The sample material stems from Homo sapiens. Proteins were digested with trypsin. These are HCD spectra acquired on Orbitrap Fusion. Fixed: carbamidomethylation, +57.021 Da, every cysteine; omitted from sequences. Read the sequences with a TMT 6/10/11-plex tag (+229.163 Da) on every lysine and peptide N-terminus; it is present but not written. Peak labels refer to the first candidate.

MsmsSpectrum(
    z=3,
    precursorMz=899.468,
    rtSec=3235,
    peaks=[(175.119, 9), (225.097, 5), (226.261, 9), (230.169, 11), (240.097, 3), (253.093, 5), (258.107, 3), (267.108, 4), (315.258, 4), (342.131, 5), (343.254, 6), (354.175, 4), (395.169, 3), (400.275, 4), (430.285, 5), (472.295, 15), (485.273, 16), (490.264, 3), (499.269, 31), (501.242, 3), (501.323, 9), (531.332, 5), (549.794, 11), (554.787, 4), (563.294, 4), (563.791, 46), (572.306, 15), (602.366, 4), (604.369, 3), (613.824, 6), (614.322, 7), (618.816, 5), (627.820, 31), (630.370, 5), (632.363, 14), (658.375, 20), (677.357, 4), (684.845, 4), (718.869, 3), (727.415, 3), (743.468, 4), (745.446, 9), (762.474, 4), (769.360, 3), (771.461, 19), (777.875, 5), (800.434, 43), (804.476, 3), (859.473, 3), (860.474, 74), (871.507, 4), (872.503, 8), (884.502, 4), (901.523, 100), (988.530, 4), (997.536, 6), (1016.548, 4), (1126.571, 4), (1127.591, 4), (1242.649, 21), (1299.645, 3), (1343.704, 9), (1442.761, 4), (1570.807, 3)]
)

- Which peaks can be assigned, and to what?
  175.12 (y1); 225.10 (internal DH-CO); 230.17 (intact tag); 240.10 (internal EQ-H2O); 253.09 (internal DH); 258.11 (internal EQ); 267.11 (internal HE); 342.13 (internal PED); 354.18 (internal PGAQ); 395.17 (internal HEQ); 400.28 (b2); 490.26 (b7-H2O++); 499.27 (b7++); 501.24 (internal PGAQF); 501.32 (b3); 531.33 (y4-NH3); 554.79 (b8-H2O++); 563.79 (b8++); 604.37 (a4); 618.82 (b9-H2O++); 627.82 (b9++); 632.36 (b4); 677.36 (b10++); 718.87 (b11-H2O++); 745.45 (b5); 804.48 (y7); 860.47 (b6); 884.50 (y8-NH3); 901.52 (y8); 997.54 (b7); 1016.55 (y9); 1126.57 (b8); 1127.59 (y10-H2O); 1242.65 (y11); 1343.70 (y12); 1442.76 (y13); 1570.81 (y14)

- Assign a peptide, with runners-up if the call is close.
  GLTMLDHEQVTPEDPGAQFLIR - high, 98%

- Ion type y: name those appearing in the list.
  y1, y7, y8, y9, y11, y12, y13 and y14.

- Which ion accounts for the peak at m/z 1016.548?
  At m/z 1016.548 the ion is y9, which denotes the last 9 residues (DPGAQFLIR), charge 1+.

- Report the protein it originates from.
  SUMO-activating enzyme subunit 1 (SAE1, Q9UBE0), residues 62 to 83.

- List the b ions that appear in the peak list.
  b2, b3, b4, b5, b6, b7, b8, b9 and b10.